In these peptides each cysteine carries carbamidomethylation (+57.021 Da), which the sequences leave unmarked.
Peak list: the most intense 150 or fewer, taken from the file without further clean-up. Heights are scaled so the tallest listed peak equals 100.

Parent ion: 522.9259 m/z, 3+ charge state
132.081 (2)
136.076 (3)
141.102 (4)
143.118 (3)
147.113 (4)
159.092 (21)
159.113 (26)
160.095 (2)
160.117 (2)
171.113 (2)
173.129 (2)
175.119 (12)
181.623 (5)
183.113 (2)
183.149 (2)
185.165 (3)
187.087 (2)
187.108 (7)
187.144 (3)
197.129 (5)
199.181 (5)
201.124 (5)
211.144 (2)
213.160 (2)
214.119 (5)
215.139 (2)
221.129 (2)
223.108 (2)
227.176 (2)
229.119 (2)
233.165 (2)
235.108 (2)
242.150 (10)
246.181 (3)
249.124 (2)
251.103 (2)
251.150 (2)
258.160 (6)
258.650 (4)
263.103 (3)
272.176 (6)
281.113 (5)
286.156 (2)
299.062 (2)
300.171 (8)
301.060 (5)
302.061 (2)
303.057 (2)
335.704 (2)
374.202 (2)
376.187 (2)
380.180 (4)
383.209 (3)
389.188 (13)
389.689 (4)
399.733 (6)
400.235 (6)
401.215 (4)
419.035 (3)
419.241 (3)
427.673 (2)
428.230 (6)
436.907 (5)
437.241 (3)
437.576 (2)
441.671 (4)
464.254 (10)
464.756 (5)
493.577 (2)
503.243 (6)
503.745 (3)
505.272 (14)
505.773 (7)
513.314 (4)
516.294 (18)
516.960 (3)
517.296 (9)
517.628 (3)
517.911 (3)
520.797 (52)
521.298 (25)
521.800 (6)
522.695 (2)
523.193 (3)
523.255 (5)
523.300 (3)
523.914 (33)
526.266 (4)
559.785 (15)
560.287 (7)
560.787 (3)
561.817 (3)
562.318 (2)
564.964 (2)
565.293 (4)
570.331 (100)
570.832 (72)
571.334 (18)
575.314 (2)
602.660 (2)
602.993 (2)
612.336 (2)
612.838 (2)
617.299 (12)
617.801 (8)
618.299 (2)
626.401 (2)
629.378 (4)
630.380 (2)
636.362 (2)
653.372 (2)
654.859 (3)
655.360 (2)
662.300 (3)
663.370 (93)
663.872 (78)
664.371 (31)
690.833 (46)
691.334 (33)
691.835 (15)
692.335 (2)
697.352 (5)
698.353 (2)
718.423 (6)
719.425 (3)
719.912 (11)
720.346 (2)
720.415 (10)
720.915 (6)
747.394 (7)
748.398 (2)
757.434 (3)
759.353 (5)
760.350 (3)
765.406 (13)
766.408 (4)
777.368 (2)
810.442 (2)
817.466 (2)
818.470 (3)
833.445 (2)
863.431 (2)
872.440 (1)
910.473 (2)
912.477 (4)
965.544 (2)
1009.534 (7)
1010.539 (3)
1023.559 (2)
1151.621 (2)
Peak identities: y1 +R (175.119); y5 (720.346); y6 +G (777.368); y6^2 (389.188); y8^2 +LD (503.243); y9^2 +I (559.785); y10^2 +D (617.299); y11^2 +F (690.833); b2 +SV (187.108); y6-H2O (759.353); y6-H2O^2 (380.180); a2 (159.113); a2 isotope (160.117); y6^2 isotope (389.689); y8^2 isotope (503.745); y9^2 isotope (560.287); y9^2 2nd isotope (560.787); y10^2 isotope (617.801); y10^2 2nd isotope (618.299); y11^2 isotope (691.334); y11^2 2nd isotope (691.835); y11^2 3rd isotope (692.335); y6-H2O isotope (760.350)
Top hit: SVFDILDGEEMRR
Conf.: 99%
Close rivals: n/a
Modified residues: none | Theoretical neutral mass: 1565.7508 Da | Explained intensity: 20% | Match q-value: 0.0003 | Protein match: Cap-specific mRNA (nucleoside-2'-O-)-methyltransferase 1 (Cmtr1, G3HKE3) | Residues: 199-211 | Observed mass: 1565.756 Da

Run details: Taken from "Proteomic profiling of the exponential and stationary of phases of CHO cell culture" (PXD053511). Organism(s): Cricetulus griseus. Conditions of this sample: strain: CHO-K1GS (non-antibody producing); material: cell pellet; medium: CD FortiCHO with 4 mM L-glutamine; treatment: cycloheximide before harvest; dose: 100 µg/ml for 5 min; time: 96 h (exponential phase). Protein digestion was performed with trypsin. Data were collected with HCD fragmentation on Orbitrap Eclipse.